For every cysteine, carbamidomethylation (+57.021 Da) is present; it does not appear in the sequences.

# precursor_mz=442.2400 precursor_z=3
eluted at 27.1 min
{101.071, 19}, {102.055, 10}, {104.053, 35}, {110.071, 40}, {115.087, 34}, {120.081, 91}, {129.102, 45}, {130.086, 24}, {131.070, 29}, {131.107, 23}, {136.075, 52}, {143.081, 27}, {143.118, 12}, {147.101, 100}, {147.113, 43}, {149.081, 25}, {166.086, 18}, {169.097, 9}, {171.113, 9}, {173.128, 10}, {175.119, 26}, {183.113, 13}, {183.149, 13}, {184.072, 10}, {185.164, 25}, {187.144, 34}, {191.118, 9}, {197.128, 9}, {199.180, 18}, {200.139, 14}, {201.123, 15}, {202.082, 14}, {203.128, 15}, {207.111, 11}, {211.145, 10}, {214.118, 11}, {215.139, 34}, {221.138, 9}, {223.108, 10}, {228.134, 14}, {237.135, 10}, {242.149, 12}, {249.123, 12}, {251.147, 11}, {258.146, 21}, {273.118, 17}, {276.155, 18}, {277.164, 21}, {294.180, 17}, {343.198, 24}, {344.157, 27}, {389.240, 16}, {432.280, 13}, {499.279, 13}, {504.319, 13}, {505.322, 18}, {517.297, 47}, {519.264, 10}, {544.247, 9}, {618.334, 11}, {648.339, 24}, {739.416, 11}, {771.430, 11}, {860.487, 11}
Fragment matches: 147.113 [y1], 276.155 [y2], 389.240 [y3], 517.297 [y5], 648.339 [y6], 860.487 [y8], 499.279 [y9++], 129.102 [y1-H2O], 130.086 [y1-NH3], 258.146 [y2-H2O], 242.149 [int GAI], 102.055 [imm(E)], 104.053 [imm(M)], 110.071 [imm(H)]
Call: NNVHLVMGAIEK 99%
PTMs: none; Theoretical neutral mass: 1323.6969 Da; Precursor error: +1.0 ppm; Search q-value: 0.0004; Neutral mass: 1323.698 Da; Residues whose order the peaks leave open: N1-V3, L5-V6, G8-A9

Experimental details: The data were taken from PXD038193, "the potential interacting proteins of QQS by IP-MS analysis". The sample was taken from Arabidopsis thaliana. Sample details: material: anthers; time: flower stage 12-15; genotype: wild type; extract: anti-FLAG immunoprecipitation. Proteins were digested with trypsin. Mass spectrometer: LTQ. Fragmentation method: HCD.